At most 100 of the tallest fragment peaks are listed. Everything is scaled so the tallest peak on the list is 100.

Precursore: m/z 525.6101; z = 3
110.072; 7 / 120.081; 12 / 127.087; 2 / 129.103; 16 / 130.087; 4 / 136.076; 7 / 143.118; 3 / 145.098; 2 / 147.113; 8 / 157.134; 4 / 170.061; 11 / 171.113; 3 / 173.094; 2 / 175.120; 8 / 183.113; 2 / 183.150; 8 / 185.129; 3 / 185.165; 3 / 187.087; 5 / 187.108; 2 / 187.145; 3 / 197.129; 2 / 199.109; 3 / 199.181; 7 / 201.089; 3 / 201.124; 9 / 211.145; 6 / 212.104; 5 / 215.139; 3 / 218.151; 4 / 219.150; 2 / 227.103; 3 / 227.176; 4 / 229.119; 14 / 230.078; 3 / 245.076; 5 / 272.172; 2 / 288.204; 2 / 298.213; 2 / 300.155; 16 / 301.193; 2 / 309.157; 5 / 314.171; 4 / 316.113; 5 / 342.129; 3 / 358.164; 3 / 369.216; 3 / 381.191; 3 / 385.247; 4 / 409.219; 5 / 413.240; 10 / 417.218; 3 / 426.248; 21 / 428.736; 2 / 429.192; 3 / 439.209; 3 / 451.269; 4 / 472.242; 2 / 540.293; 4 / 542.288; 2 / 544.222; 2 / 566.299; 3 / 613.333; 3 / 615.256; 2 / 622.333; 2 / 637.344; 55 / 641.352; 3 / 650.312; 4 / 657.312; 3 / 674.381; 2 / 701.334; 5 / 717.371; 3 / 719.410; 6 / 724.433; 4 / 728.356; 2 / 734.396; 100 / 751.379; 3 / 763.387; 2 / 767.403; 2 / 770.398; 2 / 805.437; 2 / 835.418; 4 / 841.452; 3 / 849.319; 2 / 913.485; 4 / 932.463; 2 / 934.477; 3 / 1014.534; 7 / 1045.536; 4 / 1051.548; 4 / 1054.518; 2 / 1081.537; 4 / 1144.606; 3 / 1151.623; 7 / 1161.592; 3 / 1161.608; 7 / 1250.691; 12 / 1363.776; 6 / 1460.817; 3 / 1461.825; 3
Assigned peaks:
- y1, 175.120
- y2, 272.172
- y4, 426.248
- y5, 540.293
- y6, 637.344
- y7, 734.396
- y8, 805.437
- y9, 934.477
- b2, 229.119
- b3, 300.155
- b4, 413.240
- b6, 641.352
- b7, 770.398
- y4-17, 409.219
- y7-17, 717.371
- a2, 201.124
- a4, 385.247
- int AI-28, 157.134
- int EA-28, 173.094
- int AI, 185.129
- int II-28, 199.181
- int EA, 201.089
- int PN, 212.104
- int II, 227.176
- int DE, 245.076
- int AII, 298.213
- int PPN, 309.157
- int EAI, 314.171
- int DEA, 316.113
- int IDE, 358.164
Suggested sequence: VEAIIDEAPPNPGPR
Estimated probability: 99%
PTMs: none; Theoretical neutral mass: 1573.8100 Da; Precursor mass error: -1.0 ppm; Matched intensity: 53%; Cleavages seen: 11 of 14; Species: Sordaria macrospora

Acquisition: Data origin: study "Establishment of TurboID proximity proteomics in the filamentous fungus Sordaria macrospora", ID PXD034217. Source organism: Sordaria macrospora. Sample conditions: material: mycelium; medium: Sordaria Westergaard's medium with 50 nM biotin and 40 mg/L arginine; time: 4 days growth; treatment: biotin boost 10 µM, 30 min; extract: biotin affinity purification (Strep-Tactin). Protease used: trypsin. The peptides were measured on Q Exactive HF. The peak lists were processed by MaxQuant, which moves fragments of known charge to their 1+ m/z.